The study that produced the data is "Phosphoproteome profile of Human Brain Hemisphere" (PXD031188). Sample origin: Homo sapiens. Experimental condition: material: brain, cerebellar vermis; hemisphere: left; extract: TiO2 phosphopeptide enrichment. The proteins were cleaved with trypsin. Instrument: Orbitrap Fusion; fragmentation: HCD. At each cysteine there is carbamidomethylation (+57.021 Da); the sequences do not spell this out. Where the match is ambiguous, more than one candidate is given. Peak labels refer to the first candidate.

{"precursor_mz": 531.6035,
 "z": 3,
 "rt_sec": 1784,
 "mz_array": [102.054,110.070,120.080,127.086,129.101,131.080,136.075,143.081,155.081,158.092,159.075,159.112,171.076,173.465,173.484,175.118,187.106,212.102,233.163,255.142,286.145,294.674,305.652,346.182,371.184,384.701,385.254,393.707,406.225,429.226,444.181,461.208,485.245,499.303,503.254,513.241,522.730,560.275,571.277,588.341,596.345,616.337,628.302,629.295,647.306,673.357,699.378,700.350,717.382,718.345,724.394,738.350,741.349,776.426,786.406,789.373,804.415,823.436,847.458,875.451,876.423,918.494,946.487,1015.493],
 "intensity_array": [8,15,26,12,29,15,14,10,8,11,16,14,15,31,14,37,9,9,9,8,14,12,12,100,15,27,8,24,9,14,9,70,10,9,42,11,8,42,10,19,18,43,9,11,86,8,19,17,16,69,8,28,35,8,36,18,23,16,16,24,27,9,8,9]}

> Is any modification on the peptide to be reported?
No modifications to list.

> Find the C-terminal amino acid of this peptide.
R, that is, arginine.

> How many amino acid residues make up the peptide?
Length: 16 residues.

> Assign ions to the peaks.
m/z 175.118: y1 +R
m/z 346.182: y3 +GN
m/z 461.208: y4 +D
m/z 560.275: y5 +V
m/z 647.306: y6 +S
m/z 718.345: y7 +A
m/z 789.373: y8 +A
m/z 503.254: b5
m/z 616.337: b6 +L
m/z 717.382: b7 +T
m/z 804.415: b8 +S
m/z 875.451: b9 +A
m/z 946.487: b10 +A
m/z 158.092: y1-NH3
m/z 444.181: y4-NH3
m/z 629.295: y6-H2O
m/z 485.245: b5-H2O
m/z 699.378: b7-H2O
m/z 786.406: b8-H2O
m/z 393.707: b8-H2O++
m/z 429.226: b9-H2O++
m/z 588.341: a6
m/z 776.426: a8
m/z 847.458: a9
m/z 918.494: a10
m/z 131.080: int AS-CO
m/z 143.081: int AA
m/z 159.075: int AS
m/z 159.112: int SV-CO
m/z 187.106: int SV

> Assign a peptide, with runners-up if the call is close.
{"SRTASLTSAASVDGNR": "99%"}

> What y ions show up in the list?
y1, y3, y4, y5, y6, y7 and y8.

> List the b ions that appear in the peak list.
b5, b6, b7, b8, b9 and b10.

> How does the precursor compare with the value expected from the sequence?
Theory gives m/z 531.6044; the error is then -1.7 ppm.